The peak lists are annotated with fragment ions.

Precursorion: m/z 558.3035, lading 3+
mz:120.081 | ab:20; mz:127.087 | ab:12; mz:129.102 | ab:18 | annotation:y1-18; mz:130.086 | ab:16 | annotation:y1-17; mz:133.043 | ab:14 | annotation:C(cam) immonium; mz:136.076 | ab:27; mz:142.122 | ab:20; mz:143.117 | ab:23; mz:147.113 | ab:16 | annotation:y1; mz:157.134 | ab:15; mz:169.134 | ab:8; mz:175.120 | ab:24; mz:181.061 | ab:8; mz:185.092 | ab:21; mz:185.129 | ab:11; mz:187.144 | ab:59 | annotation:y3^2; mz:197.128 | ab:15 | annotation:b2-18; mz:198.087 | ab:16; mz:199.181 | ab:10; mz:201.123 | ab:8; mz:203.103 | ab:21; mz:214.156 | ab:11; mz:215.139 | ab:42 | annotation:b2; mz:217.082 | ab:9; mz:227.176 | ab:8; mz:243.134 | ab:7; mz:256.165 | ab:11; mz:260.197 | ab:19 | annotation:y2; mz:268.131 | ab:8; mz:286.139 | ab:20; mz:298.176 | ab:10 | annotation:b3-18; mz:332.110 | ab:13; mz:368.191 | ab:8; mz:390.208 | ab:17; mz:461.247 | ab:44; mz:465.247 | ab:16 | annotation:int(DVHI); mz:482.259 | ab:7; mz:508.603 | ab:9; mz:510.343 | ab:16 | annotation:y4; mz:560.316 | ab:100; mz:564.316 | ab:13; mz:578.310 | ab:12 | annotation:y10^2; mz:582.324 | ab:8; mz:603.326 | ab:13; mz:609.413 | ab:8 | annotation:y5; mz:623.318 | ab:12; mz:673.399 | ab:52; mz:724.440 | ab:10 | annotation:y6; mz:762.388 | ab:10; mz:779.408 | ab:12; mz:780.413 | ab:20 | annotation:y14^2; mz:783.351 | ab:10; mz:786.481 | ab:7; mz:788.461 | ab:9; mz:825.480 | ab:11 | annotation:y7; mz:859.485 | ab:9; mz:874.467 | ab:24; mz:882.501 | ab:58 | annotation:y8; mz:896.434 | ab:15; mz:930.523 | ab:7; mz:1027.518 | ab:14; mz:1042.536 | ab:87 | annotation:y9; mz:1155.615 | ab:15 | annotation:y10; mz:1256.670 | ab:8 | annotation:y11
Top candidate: ITTTTLC[Carbamidomethyl]GTDVHILK
Match probability: 99%
Mods: carbamidomethylation on C7; Bond coverage: 13 of 14; Neutral mass: 1671.889 Da; Residues whose order the peaks leave open: none

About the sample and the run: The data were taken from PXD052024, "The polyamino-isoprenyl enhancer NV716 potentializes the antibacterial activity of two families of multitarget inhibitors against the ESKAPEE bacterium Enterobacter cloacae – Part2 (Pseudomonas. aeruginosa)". The sample material stems from Pseudomonas aeruginosa BWHPSA046. Conditions of this sample: strain: PAO1; material: total cell lysate; extract: streptavidin enrichment of desthiobiotin-clicked proteins. Proteins were proteolysed with trypsin. Instrument of acquisition: Q Exactive Plus. Processing: isotope clusters collapsed and converted to charge 1; other peaks left as measured.